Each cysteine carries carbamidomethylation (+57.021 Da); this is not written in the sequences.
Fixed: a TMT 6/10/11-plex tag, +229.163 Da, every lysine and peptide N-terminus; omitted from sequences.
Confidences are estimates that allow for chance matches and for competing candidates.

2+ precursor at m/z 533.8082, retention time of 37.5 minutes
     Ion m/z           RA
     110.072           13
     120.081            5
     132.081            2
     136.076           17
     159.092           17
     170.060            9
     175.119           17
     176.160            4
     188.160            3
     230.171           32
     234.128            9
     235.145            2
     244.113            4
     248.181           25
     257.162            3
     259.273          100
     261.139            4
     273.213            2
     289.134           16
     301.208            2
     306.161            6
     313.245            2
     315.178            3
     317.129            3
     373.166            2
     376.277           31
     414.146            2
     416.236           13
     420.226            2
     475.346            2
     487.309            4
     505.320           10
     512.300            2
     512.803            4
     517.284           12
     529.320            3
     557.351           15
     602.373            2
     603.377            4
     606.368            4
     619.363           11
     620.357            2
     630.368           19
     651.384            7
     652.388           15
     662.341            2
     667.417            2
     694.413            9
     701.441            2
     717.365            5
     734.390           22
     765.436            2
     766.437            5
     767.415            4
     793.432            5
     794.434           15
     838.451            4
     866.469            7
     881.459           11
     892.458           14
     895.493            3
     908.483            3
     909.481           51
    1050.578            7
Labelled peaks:
  175.119 y(1) +R
  651.384 y(5)
  301.208 b(1) +A
  416.236 b(2) +D
  517.284 b(3) +T
  630.368 b(4) +L
  793.432 b(5) +Y
  257.162 y(2)-NH3
  420.226 y(3)-NH3
  273.213 a(1)
  602.373 a(4)
  765.436 a(5)
  136.076 imm(Y)
  230.171 intact tag
What it could be:
1. ADTLYVR	confident
Mods: only the fixed ones
Theoretical neutral mass: 1065.6021 Da
Explained intensity: 21%
Bonds covered: 6 of 6
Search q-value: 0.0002
From protein: Uncharacterized protein YabN (yabN, P37556)
Position in protein: 29-35
Protein's organism: Bacillus subtilis
Observed mass: 1065.602 Da
Stretches of unproven order: none

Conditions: Organism of origin: Bacillus subtilis PY79. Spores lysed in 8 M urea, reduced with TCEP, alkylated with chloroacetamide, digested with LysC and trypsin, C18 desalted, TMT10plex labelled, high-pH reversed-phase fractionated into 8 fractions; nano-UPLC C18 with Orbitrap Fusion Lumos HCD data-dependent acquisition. Sample conditions: strain: PY79; material: mature spores; extract: high pH reversed-phase peptide fraction; fraction: 2. Enzyme: trypsin.